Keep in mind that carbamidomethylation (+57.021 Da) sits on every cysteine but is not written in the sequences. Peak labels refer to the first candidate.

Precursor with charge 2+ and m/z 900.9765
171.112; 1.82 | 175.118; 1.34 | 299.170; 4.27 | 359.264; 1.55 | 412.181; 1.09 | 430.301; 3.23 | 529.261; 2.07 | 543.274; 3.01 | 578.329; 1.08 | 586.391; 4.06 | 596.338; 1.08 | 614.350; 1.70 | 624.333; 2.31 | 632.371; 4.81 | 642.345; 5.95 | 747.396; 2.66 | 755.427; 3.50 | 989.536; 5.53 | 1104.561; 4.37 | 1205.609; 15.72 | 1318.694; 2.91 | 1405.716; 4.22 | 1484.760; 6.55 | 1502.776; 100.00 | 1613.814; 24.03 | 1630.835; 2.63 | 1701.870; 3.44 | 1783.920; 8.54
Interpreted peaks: [(175.118, "y1 +R"), (632.371, "y6"), (747.396, "y7 +D"), (989.536, "y9 +NK"), (1104.561, "y10 +D"), (1205.609, "y11 +T"), (1318.694, "y12 +I"), (1405.716, "y13 +S"), (1502.776, "y14 +P"), (1630.835, "y15 +Q"), (1701.870, "y16 +A"), (171.112, "b2 +VA"), (299.170, "b3 +Q"), (596.338, "b6 +PSI"), (1484.760, "y14-H2O"), (1613.814, "y15-NH3"), (578.329, "b6-H2O")]
Best candidate: VAQPSITDNKDGTVTVR
Probability: 99%
Formula: C75H129N23O28; Theoretical neutral mass: 1799.9377 Da; Precursor mass error: +0.4 ppm; Matched intensity: 83%; Backbone bonds with an ion: 11 of 16; Organism: Mus musculus; Neutral mass: 1799.938 Da

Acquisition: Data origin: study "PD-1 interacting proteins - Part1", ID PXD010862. The biological material was derived from Mus musculus. The sample: material: CD4+ effector T cells; extract: Strep-Tactin affinity purification of PD-1 complexes. Enzyme: trypsin. Source instrument: Orbitrap Fusion Lumos. Peaks come from MaxQuant's processed lists, in which most multiply charged fragments are given as 1+.